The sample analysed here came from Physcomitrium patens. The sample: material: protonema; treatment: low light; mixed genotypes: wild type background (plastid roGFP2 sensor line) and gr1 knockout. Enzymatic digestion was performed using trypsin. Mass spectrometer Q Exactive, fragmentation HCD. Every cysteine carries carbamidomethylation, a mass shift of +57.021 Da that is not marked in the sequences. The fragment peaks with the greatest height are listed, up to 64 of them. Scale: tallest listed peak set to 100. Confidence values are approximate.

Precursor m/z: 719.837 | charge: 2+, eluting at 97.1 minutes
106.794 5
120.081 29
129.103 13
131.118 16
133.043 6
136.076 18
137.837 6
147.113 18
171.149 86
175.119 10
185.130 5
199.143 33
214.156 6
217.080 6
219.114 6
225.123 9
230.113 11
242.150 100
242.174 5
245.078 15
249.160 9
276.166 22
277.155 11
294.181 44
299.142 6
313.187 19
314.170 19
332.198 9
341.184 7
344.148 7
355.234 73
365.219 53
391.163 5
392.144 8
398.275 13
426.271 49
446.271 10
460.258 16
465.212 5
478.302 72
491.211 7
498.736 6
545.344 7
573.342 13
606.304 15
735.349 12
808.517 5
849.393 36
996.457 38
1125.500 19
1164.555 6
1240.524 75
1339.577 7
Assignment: VVDEFNECAVTR
Match confidence: 99%
Molecular formula: C60H95N17O22S | Calculated monoisotopic mass: 1437.6558 Da | Protein: VDE lipocalin domain-containing protein (LOC112279974, A0A2K1KUF6) | Precursor neutral mass: 1437.659 Da
Peak identities:
106.794 5 ?
120.081 29 imm. F
129.103 13 ?
131.118 16 ?
133.043 6 imm. C(cam)
136.076 18 ?
137.837 6 ?
147.113 18 ?
171.149 86 a2
175.119 10 y1
185.130 5 ?
199.143 33 b2
214.156 6 ?
217.080 6 ?
219.114 6 ?
225.123 9 ?
230.113 11 ?
242.150 100 ?
242.174 5 ?
245.078 15 ?
249.160 9 ?
276.166 22 y2
277.155 11 ?
294.181 44 ?
299.142 6 ?
313.187 19 ?
314.170 19 b3
332.198 9 ?
341.184 7 ?
344.148 7 internal-VDE
355.234 73 ?
365.219 53 ?
391.163 5 internal-EFN
392.144 8 internal-DEF
398.275 13 ?
426.271 49 ?
446.271 10 y4
460.258 16 ?
465.212 5 ?
478.302 72 ?
491.211 7 internal-VDEF
498.736 6 y8++
545.344 7 ?
573.342 13 ?
606.304 15 y5
735.349 12 y6
808.517 5 ?
849.393 36 y7
996.457 38 y8
1125.500 19 y9
1164.555 6 ?
1240.524 75 y10
1339.577 7 ?